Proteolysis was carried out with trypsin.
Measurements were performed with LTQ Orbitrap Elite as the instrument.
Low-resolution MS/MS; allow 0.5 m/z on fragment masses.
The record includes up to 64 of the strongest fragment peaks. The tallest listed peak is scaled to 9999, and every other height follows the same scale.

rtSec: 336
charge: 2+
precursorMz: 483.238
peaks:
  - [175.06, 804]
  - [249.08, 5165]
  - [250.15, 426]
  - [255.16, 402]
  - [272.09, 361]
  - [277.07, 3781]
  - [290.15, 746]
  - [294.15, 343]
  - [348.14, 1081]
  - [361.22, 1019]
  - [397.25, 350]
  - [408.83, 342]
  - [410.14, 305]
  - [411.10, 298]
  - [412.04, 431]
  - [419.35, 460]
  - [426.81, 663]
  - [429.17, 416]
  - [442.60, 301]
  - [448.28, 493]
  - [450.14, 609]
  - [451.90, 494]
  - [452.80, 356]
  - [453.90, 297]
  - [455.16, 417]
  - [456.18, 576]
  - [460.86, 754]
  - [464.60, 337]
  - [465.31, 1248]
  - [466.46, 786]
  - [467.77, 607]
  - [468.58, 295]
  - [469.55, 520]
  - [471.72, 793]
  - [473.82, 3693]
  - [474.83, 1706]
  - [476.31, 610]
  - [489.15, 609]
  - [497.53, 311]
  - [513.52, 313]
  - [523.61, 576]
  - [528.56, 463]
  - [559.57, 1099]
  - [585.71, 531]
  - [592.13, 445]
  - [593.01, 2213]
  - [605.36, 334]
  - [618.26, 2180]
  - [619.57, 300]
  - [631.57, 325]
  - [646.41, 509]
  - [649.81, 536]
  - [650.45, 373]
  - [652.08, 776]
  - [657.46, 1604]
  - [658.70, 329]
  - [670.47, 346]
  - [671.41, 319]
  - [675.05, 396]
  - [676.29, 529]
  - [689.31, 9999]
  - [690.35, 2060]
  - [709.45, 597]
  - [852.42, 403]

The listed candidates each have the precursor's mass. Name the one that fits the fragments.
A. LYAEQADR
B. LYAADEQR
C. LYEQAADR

The answer is A.

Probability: 0.99
Peaks accounted for: [(175.06, "y1"), (249.08, "a2"), (272.09, "y2-H2O"), (277.07, "b2"), (290.15, "y2"), (348.14, "b3"), (361.22, "y3"), (473.82, "parent-H2O++"), (489.15, "y4"), (605.36, "b5"), (618.26, "y5"), (676.29, "b6"), (689.31, "y6"), (690.35, "y6 M+1"), (852.42, "y7")]